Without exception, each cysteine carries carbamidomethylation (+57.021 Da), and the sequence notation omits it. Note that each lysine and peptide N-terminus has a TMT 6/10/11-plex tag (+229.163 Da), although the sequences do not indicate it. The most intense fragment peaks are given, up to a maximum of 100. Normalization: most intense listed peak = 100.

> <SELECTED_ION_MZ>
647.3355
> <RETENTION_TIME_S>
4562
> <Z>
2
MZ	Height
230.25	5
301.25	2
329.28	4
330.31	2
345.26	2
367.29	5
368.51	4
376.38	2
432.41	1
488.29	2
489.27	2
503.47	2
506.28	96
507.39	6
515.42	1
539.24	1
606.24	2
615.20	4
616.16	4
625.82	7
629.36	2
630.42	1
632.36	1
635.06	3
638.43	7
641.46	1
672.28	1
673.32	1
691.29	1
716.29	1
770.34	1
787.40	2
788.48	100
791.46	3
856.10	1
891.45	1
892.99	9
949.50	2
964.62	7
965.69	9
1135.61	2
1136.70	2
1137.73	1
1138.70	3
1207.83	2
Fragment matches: 506.28: y4 | 507.39: y4 isotope | 638.43: prec-H2O++ | 788.48: b6 | 791.46: y7
Candidates:
* DSALGDPSFR (99%)
Modifications: only the fixed ones
Chemical formula: C53[13C]4H89N14[15N]O19
Mass error: +0.1 ppm
Matched intensity: 67%
Bonds covered: 2 of 9
Protein: Ribosome-binding protein 1 (PAPYR_9433, A0ABQ8UE16)
Residues: 105-114
Taxon: Paratrimastix pyriformis

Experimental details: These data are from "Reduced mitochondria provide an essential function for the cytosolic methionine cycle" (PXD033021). The sample comes from Paratrimastix pyriformis. Sample conditions: material: cells; tmt channels: differential centrifugation subcellular fractions (LOPIT). Proteolysis was carried out with trypsin. Measured on Orbitrap Fusion (CID). Fragments were measured at unit resolution, so match them within 0.5 m/z.